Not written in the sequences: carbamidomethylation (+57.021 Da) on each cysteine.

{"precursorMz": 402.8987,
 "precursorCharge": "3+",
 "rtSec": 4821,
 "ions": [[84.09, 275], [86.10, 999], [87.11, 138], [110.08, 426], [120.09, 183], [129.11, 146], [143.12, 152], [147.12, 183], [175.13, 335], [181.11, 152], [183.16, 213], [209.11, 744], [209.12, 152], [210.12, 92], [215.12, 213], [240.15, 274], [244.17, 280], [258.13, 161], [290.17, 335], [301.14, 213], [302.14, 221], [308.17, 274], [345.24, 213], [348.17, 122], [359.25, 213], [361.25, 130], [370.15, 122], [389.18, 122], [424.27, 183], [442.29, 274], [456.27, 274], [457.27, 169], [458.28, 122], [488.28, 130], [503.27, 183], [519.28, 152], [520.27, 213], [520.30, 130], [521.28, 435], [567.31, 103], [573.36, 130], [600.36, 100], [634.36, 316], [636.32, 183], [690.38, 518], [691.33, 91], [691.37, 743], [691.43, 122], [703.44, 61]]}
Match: GLSVESIRAFK
Reliability: 0.99
Modified residues: none
Formula: C54H91N15O16
Monoisotopic mass: 1205.6768 Da
Intensity explained: 30%
Cleavages seen: 5 of 10
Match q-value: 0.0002
Species: Helicobacter pylori
Observed mass: 1205.674 Da
Order not fixed by the main ion series: G1-S3, V4-E5, R8-F10
Peaks accounted for: 86.10 L/I immonium, 120.09 F immonium, 129.11 y1-H2O+, 143.12 a2+, 147.12 y1+, 240.15 b3-H2O+, 258.13 b3+, 348.17 y3-NH3+, 361.25 y6++, 503.27 y4-H2O+, 521.28 y4+, 573.36 b6+, 634.36 y5+, 703.44 y6-H2O+

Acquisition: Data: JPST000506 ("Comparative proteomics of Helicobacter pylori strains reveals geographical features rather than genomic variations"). Recorded for this sample: organism: Helicobacter pylori. The digesting enzyme was trypsin. Expect fragment mass errors of up to 0.5 m/z.